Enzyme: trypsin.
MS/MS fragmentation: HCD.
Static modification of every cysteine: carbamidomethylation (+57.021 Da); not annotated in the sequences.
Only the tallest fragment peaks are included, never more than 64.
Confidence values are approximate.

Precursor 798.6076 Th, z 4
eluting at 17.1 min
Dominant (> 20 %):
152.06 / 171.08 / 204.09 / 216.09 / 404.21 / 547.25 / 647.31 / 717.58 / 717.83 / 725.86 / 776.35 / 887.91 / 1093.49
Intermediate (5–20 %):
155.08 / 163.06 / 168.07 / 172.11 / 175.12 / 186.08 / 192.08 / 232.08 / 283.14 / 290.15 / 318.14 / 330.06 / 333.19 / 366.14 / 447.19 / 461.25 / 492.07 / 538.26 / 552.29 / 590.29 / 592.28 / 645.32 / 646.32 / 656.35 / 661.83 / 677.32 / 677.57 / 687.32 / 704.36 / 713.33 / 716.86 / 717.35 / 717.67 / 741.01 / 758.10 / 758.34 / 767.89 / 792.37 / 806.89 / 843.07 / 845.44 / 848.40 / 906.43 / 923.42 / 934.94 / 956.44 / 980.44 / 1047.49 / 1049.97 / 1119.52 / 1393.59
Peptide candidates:
- IM[+15.9949]GESGKCQLSPTVNMPHDDTVMIEDDR | 35%
- MGHNESNTRRESHSTNCFHIEIGEVSY | 10%
- IMGESGKCQLSPTVNM[+15.9949]PHDDTVMIEDDR | 5%
- something unlisted | 50%
Marked peaks for the leading candidate: y1 at 175.12; y2 at 290.15; y5 at 647.31; y9 at 1093.49; y9^2+ at 547.25; b3 at 318.14; b4 at 447.19; b19^2+ at 1049.97